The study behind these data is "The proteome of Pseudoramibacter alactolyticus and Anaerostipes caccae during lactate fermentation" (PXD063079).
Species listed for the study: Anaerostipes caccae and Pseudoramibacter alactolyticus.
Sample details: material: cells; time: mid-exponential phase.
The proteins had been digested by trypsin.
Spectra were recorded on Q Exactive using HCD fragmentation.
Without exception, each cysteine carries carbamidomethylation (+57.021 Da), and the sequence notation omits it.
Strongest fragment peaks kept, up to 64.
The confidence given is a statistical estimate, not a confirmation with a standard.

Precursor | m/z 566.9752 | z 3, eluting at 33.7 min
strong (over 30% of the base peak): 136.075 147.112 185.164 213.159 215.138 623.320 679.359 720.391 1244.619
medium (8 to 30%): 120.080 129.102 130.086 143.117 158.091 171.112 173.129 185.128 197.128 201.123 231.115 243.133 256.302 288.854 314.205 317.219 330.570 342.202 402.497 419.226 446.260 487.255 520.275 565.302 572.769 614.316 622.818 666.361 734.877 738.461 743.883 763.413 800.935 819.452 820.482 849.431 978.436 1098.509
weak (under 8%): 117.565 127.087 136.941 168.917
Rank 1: VLEIN(+0.98)GDHKVFEGLK (0.99)
Mods: deamidation on N5 | Calculated mass: 1697.8988 Da | Precursor error: +2.9 ppm | Share of listed intensity explained: 59% | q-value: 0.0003 | From protein: Chaperone protein HtpG (htpG, E6MI20) | Species: Pseudoramibacter alactolyticus
Assignments:
imm. F	120.080
y1-H2O	129.102
y1-NH3	130.086
internal GL-CO	143.117
y1	147.112
internal GL	171.112
a2	185.164
b2	213.159
internal LE-CO	215.138
internal LE	243.133
a3	314.205
y3	317.219
b3	342.202
y4	446.260
y10²⁺	565.302
y11²⁺	622.818
y11²⁺ 13C	623.320
y12²⁺	679.359
y13-H2O²⁺	734.877
y13²⁺	743.883
y7	820.482
y11	1244.619